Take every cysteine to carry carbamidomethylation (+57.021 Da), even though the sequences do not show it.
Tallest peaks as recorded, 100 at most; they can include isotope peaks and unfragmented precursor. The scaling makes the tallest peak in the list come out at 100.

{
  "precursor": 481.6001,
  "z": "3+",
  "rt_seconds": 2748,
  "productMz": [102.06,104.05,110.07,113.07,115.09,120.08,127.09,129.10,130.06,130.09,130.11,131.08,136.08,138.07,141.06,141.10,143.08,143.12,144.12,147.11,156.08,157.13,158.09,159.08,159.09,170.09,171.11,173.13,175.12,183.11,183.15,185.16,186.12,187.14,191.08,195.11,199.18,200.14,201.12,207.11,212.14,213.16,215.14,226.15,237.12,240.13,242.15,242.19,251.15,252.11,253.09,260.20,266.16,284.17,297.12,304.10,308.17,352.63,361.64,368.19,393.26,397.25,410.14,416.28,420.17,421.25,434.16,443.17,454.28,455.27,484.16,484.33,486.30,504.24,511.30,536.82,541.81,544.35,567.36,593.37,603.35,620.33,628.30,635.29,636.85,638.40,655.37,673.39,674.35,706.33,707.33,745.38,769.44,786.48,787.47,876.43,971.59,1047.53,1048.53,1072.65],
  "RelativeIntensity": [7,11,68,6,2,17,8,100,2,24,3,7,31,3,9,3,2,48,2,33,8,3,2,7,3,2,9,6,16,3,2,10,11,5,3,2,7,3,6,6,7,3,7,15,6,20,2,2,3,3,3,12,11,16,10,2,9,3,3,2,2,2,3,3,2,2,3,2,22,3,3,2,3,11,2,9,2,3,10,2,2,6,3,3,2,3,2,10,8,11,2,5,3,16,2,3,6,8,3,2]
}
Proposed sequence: GLPKYDMAIGLHK
Match probability: 0.99
Modified residues: none
Elemental formula: C66H107N17O17S
Calculated mass: 1441.7752 Da
Measured neutral mass: 1441.778 Da
Order taken from the database: G1-L2, P3-K4, Y5-D6
Fragment annotation: 104.05 = M immonium; 110.07 = H immonium; 129.10 = y1-H2O; 130.09 = y1-NH3; 130.11 = y1-H2O isotope; 136.08 = Y immonium; 143.12 = a2; 144.12 = a2 isotope; 147.11 = y1; 171.11 = b2; 242.15 = int(AIG); 266.16 = y2-H2O; 284.17 = y2; 308.17 = int(GLH); 397.25 = y3; 410.14 = int(YDM); 421.25 = int(IGLH); 454.28 = y4; 504.24 = int(PKYD); 567.36 = y5; 635.29 = int(PKYDM); 636.85 = y11++; 638.40 = y6; 674.35 = b6; 706.33 = int(PKYDMA); 707.33 = int(PKYDMA) isotope; 769.44 = y7; 876.43 = b8; 1047.53 = y9; 1048.53 = y9 isotope

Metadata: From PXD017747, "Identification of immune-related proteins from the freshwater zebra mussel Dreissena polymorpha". Source organism: Dreissena polymorpha. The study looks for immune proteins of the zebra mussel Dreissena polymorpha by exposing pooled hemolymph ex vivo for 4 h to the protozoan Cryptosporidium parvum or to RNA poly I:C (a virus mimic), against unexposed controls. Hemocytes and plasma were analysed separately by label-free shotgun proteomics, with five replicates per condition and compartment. Proteolysis was carried out with trypsin. Instrument = Q Exactive HF.